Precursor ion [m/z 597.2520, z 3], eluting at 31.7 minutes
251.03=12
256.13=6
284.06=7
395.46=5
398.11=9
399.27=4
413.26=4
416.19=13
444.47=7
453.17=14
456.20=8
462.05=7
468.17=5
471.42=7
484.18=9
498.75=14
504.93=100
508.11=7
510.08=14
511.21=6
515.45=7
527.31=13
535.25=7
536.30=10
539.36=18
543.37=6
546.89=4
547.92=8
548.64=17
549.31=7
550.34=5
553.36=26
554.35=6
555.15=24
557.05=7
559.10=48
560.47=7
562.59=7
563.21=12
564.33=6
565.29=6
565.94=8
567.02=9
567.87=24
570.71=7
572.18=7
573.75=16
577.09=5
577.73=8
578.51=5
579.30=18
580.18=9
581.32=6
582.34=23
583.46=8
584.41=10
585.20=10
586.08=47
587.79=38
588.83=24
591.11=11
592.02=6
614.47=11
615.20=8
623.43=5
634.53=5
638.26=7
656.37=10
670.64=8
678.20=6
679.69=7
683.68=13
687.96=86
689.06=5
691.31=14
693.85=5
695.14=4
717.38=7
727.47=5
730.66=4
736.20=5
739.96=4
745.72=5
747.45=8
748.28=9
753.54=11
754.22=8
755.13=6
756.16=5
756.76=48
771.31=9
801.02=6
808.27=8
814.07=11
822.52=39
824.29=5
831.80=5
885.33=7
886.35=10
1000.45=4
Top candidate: DYHFKVDNDENEHQ 0.99
Modifications: none
Formula: C76H104N22O29
Calculated monoisotopic mass: 1788.7340 Da
Cleavages seen: 12 of 13
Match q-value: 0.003
Protein match: Nucleophosmin (NPM1, P06748)
Protein positions: 28-41
Precursor neutral mass: 1788.734 Da
Labelled peaks:
251.03	a(2)
284.06	y(2)
398.11	b(3)-18
413.26	y(3)
416.19	b(3)
504.93	y(12)^3
527.31	y(4)
563.21	b(4)
567.87	b(9)^2
614.47	y(10)^2
656.37	y(5)
687.96	y(11)^2
691.31	b(5)
756.76	y(12)^2
771.31	y(6)
822.52	b(13)^2
885.33	y(7)
1000.45	y(8)

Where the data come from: The sample was sourced from Homo sapiens. Proteolysis: trypsin. MS instrument: LTQ Orbitrap Velos | fragmentation: CID. Fragment tolerance: 0.5 m/z.